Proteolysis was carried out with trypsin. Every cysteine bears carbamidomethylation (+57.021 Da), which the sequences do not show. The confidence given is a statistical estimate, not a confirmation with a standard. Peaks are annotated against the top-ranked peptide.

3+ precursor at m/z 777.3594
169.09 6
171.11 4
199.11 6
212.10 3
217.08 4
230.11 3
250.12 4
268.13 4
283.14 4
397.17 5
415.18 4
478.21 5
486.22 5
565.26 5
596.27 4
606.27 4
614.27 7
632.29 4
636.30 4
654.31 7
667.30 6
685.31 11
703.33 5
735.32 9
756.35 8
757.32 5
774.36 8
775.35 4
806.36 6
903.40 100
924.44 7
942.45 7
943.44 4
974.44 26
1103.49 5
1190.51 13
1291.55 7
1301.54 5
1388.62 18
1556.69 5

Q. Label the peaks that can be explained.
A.
478.21,y4+
606.27,y5+
735.32,y6+
806.36,y7+
903.40,y8+
974.44,y9+
1103.49,y10+
1190.51,y11+
1291.55,y12+
1388.62,y13+
1556.69,y15+
230.11,b3+
632.29,b7+
703.33,b8+
774.36,b9+
942.45,b11+
212.10,b3-H2O+
283.14,b4-H2O+
614.27,b7-H2O+
685.31,b8-H2O+
756.35,b9-H2O+
924.44,b11-H2O+
169.09,int(AP)
171.11,int(PT-CO)
199.11,int(PT)
217.08,int(SE)
415.18,int(PTSE)
486.22,int(PTSEA)

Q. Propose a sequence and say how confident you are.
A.
* AASATETAAPAPTSEAPAEQESDK - 99%

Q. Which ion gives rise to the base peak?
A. Identity of m/z 903.40: y8+ - the last 8 residues (PAEQESDK), charge 1+.

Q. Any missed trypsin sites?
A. The peptide contains none.

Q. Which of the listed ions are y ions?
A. y4, y5, y6, y7, y8, y9, y10, y11, y12, y13 and y15.

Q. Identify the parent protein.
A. PWWP domain-containing protein (SMACR_04341, A0A8S9A1I4), residues 53 to 76.